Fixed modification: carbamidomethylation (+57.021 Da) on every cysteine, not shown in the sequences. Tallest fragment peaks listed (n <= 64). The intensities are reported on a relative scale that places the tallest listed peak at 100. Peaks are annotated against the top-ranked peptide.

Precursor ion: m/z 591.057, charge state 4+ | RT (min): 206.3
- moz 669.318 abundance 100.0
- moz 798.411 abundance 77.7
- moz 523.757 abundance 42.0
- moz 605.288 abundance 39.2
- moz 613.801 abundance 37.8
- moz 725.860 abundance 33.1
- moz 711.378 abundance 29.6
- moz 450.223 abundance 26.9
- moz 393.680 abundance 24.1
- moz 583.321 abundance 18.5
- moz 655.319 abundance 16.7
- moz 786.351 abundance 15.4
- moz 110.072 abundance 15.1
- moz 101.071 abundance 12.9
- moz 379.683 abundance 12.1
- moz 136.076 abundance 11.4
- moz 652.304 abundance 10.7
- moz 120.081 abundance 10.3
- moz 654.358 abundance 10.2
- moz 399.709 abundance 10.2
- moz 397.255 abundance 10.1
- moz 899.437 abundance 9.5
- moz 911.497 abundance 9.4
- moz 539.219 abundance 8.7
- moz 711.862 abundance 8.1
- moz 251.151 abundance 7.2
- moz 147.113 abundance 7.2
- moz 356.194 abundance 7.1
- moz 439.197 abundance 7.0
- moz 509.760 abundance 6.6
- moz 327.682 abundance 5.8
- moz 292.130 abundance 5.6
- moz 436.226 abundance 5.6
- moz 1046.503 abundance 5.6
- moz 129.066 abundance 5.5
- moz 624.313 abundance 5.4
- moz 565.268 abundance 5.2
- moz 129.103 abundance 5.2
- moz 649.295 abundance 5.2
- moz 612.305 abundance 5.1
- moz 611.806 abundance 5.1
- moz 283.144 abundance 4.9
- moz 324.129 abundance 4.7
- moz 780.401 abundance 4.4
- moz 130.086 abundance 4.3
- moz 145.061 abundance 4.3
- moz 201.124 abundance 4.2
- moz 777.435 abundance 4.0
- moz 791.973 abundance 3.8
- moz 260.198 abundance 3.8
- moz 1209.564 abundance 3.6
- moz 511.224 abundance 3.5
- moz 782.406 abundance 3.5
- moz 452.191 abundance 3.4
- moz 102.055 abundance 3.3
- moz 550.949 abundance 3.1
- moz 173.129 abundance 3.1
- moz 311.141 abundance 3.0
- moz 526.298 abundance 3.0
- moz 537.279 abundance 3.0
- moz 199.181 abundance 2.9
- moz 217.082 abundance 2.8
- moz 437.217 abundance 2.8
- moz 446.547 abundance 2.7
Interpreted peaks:
ion	m/z
y1 +K	147.113
y2 +L	260.198
y3 +H	397.255
y4 +E	526.298
y5 +G	583.321
y6 +A	654.358
y6++	327.682
y7 +G	711.378
y7++	356.194
y8 +S	798.411
y8++	399.709
y9 +L	911.497
b5	649.295
b6 +H	786.351
b6++	393.680
b7 +I	899.437
b7++	450.223
b8 +F	1046.503
b8++	523.757
b9 +Y	1209.564
b9++	605.288
b10++ +Q	669.318
b10+++	446.547
b11++ +L	725.860
b12++ +L	782.406
b13+++ +S	550.949
y1-H2O	129.103
y1-NH3	130.086
y8-H2O	780.401
a2	217.082
int(GA)	129.066
int(SG)	145.061
int(LS-CO)	173.129
int(LS)	201.124
int(HI)	251.151
int(FY-CO)	283.144
int(YQ)	292.130
int(FY)	311.141
int(GEH)	324.129
int(GEHL)	437.217
int(FYQ)	439.197
Q immonium	101.071
E immonium	102.055
H immonium	110.072
F immonium	120.081
Y immonium	136.076
Call: DERTFHIFYQLLSGAGEHLK 0.99
Calculated mass: 2360.1913 Da | Bond coverage: 15 of 19 | Protein match: Myosin-10 (MYH10, P35580) | Protein positions: 277-296 | Species: Homo sapiens | Measured neutral mass: 2360.199 Da | Order taken from the database: D1-F5

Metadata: The analysed material came from Homo sapiens. The digest was prepared with trypsin. Tandem mass spectra were obtained by HCD.